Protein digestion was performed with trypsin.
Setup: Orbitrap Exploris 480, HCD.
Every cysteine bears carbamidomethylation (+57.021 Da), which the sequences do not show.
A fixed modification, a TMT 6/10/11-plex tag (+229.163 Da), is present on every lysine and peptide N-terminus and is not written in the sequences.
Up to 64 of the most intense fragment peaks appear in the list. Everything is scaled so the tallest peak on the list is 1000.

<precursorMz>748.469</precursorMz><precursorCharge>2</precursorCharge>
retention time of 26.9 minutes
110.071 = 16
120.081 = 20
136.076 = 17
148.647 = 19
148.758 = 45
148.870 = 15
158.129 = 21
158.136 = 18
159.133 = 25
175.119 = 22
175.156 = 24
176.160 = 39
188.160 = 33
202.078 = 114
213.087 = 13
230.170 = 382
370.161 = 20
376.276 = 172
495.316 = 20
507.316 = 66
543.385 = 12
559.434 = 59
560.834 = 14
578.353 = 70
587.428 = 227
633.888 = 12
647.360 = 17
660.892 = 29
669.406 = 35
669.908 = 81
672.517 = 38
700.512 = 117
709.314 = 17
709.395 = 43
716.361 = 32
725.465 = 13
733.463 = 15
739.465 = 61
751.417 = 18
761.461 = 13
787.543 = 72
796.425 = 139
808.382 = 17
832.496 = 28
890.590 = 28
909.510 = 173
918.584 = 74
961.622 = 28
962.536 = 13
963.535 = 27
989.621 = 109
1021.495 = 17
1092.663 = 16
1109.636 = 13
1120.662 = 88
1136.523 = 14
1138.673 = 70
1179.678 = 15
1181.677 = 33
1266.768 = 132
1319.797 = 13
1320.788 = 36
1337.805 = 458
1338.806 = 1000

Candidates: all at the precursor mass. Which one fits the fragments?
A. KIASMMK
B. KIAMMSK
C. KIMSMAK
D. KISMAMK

D = KISMAMK. Ion types: b and y; matched: 10 for A, 7 for B, 9 for C and 14 for D.

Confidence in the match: 98%
Annotation:
  230.170 tag ion
  376.276 y1
  495.316 b5²⁺
  507.316 y2
  559.434 a1
  560.834 b6²⁺
  578.353 y3
  587.428 b1
  672.517 a2
  700.512 b2
  709.395 y4
  739.465 precursor-H2O²⁺
  787.543 b3
  796.425 y5
  890.590 a4
  909.510 y6
  918.584 b4
  961.622 a5
  989.621 b5
  1092.663 a6
  1120.662 b6